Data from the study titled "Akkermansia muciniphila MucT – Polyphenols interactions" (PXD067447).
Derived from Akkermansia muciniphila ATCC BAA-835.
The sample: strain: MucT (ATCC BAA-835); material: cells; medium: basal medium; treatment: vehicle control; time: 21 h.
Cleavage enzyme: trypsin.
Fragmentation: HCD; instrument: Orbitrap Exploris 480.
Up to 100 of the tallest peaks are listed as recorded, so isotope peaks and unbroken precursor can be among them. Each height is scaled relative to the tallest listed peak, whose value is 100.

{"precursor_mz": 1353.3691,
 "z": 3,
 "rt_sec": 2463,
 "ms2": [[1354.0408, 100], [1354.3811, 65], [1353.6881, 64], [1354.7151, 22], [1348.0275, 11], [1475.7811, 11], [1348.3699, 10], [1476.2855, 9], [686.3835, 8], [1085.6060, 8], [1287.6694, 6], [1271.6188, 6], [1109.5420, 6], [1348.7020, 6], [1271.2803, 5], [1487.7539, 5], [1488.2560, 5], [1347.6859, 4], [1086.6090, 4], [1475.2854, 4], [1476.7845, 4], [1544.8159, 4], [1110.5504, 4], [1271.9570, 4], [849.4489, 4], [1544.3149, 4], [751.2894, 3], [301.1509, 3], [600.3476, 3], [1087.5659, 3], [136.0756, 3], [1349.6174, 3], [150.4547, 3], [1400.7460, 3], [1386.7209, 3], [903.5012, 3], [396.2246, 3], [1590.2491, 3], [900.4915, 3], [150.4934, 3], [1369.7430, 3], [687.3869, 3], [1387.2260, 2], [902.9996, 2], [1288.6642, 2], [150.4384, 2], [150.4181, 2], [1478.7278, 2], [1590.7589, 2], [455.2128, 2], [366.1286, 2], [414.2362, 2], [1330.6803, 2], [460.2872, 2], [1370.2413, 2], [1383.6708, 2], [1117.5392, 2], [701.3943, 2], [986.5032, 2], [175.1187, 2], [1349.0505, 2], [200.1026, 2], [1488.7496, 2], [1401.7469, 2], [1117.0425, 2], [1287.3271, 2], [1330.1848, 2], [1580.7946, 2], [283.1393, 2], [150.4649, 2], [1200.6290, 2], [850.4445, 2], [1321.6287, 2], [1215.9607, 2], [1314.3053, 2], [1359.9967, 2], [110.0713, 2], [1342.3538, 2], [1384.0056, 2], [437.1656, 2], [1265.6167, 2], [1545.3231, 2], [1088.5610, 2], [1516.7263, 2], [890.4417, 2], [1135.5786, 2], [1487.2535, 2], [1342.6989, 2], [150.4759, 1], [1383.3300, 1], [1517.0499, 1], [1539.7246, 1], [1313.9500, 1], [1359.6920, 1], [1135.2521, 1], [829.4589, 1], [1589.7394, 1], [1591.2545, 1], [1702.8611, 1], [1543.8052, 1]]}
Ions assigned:
| m/z | ion |
|---|---|
| 175.1187 | y1 +R |
| 600.3476 | y5 |
| 701.3943 | y6 +T |
| 829.4589 | y7 +Q |
| 900.4915 | y8 +A |
| 1085.6060 | y10 +GK |
| 1200.6290 | y11 +D |
| 1287.6694 | y12 +S |
| 1400.7460 | y13 +L |
| 902.9996 | y16++ +YLK |
| 1475.2854 | y25++ |
| 1543.8052 | y26++ +H |
| 200.1026 | b2 +AQ |
| 301.1509 | b3 +T |
| 414.2362 | b4 +I |
| 1109.5420 | b10 |
| 1321.6287 | b12 +PD |
| 1265.6167 | b21++ |
| 1487.2535 | b25++ |
| 283.1393 | b3-H2O |
| 396.2246 | b4-H2O |
| 1478.7278 | b25-NH3++ |
| 1347.6859 | precursor-NH3+++ |
| 110.0713 | imm. H |
| 136.0756 | imm. Y |
| 903.5012 | y16++ iso1 |
| 1086.6090 | y10 iso1 |
| 1110.5504 | b10 iso1 |
| 1288.6642 | y12 iso1 |
| 1348.0275 | precursor-NH3+++ iso1 |
| 1348.3699 | precursor-NH3+++ iso2 |
| 1348.7020 | precursor-NH3+++ iso3 |
| 1401.7469 | y13 iso1 |
| 1475.7811 | y25++ iso1 |
| 1476.2855 | y25++ iso2 |
| 1476.7845 | y25++ iso3 |
| 1487.7539 | b25++ iso1 |
| 1488.2560 | b25++ iso2 |
| 1488.7496 | b25++ iso3 |
| 1544.3149 | y26++ iso1 |
| 1544.8159 | y26++ iso2 |
| 1545.3231 | y26++ iso3 |
ID: AQTIIENCVHPDYKNILWDYLKLSDGKAQTPQSIR 99%
Modified residues: none; Elemental formula: C181H285N49O55S; Error: +3.0 ppm; Matched intensity: 30%; Bonds covered: 17 of 34; Protein: Succinate CoA transferase (Amuc_0206, B2UMA1); Observed mass: 4057.085 Da; Residues whose order the peaks leave open: A1-Q2, I5-V9, P11-D12, Y13-D19, Y20-L21, G26-K27, P31-I34